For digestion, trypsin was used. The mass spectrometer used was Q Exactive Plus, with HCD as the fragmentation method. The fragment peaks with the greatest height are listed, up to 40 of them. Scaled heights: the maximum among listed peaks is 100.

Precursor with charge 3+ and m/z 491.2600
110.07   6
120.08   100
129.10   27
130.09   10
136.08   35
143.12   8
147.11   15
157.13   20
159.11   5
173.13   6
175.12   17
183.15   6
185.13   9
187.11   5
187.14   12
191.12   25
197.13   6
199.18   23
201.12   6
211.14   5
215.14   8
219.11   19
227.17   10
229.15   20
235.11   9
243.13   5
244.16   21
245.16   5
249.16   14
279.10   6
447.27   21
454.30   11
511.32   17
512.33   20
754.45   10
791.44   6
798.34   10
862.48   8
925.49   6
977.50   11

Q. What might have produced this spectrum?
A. FALYDAAEHPLPK
ID confidence: almost certain

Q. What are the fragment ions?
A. 147.11 y1 +K | 244.16 y2 +P | 454.30 y4 +PL | 791.44 y7 +AEH | 862.48 y8 +A | 977.50 y9 +D | 219.11 b2 +FA | 129.10 y1-H2O | 130.09 y1-NH3 | 191.12 a2 | 157.13 AL-CO internal | 183.15 PL-CO internal | 185.13 AL internal | 211.14 PL internal | 279.10 YD internal | 110.07 H immonium | 120.08 F immonium | 136.08 Y immonium

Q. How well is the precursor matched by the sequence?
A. m/z calculated: 491.2575. Resulting error: +5.1 ppm.

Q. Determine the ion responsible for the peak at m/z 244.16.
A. The ion y2 accounts for m/z 244.16: the last 2 residues (PK), charge 1+.

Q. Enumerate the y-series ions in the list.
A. y1, y2, y4, y7, y8 and y9.